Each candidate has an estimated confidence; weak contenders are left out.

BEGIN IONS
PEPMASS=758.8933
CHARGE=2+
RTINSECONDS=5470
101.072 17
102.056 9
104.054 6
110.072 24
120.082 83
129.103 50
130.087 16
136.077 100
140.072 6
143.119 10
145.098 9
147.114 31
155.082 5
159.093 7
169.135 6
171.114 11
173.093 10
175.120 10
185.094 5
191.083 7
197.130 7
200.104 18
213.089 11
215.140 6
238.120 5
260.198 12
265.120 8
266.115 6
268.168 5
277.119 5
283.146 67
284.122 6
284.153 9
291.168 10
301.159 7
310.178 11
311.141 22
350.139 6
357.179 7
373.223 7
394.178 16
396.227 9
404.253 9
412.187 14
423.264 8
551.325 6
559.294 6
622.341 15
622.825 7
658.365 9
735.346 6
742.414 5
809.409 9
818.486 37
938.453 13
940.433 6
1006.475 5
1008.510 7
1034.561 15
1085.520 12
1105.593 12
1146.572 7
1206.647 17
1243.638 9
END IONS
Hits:
#1 FYTASEPVAQYLK, firm
Modifications: none
Calculated monoisotopic mass: 1515.7609 Da
Mass error: +7.3 ppm
Share of listed intensity explained: 69%
Bonds covered: 8 of 12
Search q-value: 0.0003
Species: Candida albicans
Order not shown by the fragments: F1-Y2, S5-E6, P7-A9
Explained peaks: 136.077 -> imm Y | 120.082 -> imm F | 283.146 -> a2+ | 129.103 -> y1-H2O+ | 818.486 -> y7+ | 147.114 -> y1+ | 311.141 -> b2+ | 200.104 -> AQ internal | 1206.647 -> y11+ | 101.072 -> imm Q | 130.087 -> y1-NH3+ | 394.178 -> b3-H2O+ | 1034.561 -> y9+ | 412.187 -> b3+ | 260.198 -> y2+ | 1105.593 -> y10+ | 171.114 -> VA internal | 173.093 -> TA internal | 143.119 -> VA-CO internal | 145.098 -> TA-CO internal | 102.056 -> imm E | 396.227 -> PVAQ internal | 423.264 -> y3+ | 265.120 -> YT internal | 197.130 -> PV internal | 559.294 -> PVAQY internal | 169.135 -> PV-CO internal | 551.325 -> y4+ | 268.168 -> PVA internal | 155.082 -> TA-H2O internal

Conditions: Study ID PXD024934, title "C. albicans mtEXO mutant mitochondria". Sample: Candida albicans. Recorded for this sample: material: isolated mitochondria; extract: FASP trypsin digest. Peptides were produced with trypsin as the protease. Data were collected with HCD fragmentation on LTQ Orbitrap Elite.